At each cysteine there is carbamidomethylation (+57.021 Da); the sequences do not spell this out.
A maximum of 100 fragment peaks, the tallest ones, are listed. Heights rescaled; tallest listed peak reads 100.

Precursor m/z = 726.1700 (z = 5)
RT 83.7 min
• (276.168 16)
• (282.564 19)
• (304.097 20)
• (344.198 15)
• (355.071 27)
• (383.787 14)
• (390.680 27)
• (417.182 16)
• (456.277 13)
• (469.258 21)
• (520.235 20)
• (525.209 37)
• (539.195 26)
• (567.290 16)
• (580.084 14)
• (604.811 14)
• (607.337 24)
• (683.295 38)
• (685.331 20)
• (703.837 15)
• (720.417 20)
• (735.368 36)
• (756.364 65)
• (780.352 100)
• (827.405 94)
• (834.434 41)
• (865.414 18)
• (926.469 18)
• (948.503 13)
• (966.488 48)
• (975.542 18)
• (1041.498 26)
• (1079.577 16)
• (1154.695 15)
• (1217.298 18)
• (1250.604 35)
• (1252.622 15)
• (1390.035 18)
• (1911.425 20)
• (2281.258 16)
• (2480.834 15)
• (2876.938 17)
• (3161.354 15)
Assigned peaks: 276.168 (y2 +TR), 520.235 (y4 +DE), 683.295 (y5 +Y), 780.352 (y6 +P), 390.680 (y6++), 607.337 (b5), 720.417 (b6 +I), 966.488 (b8 +MD), 1079.577 (b9 +I), 344.198 (internal PFV)
Rank 1: AVIHWIMDIPFVLSANLHGGDLVANYPYDETR
How sure: probable, 90%
Other possibilities: none in contention
Chemical formula: C167H248N42O47S
Error: +3.0 ppm
Explained intensity: 29%
Cleavages seen: 8 of 31
Source protein: Carboxypeptidase E (CPE, P16870)
Protein positions: 231-262
Protein's organism: Homo sapiens
Observed mass: 3625.814 Da
Order taken from the database: A1-W5, M7-D8, P10-Y26, D29-E30, T31-R32
Further peaks fit a co-eluting peptide: AGYTDKVVIGMDVAASEFFR, charge 3, m/z 726.03; its peaks: 469.258 (y3), 685.331 (y5), 735.368 (b7), 756.364 (y6), 827.405 (y7), 834.434 (b8), 926.469 (y8), 1041.498 (y9), 1250.604 (b12)

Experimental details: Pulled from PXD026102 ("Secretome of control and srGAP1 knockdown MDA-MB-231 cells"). Sampled organism(s): Homo sapiens. Conditions of this sample: strain: MDA-MB-231; material: conditioned medium (secretome); health: breast cancer; time: 48 h conditioning. Protease used: trypsin. Acquisition was done on Q Exactive HF.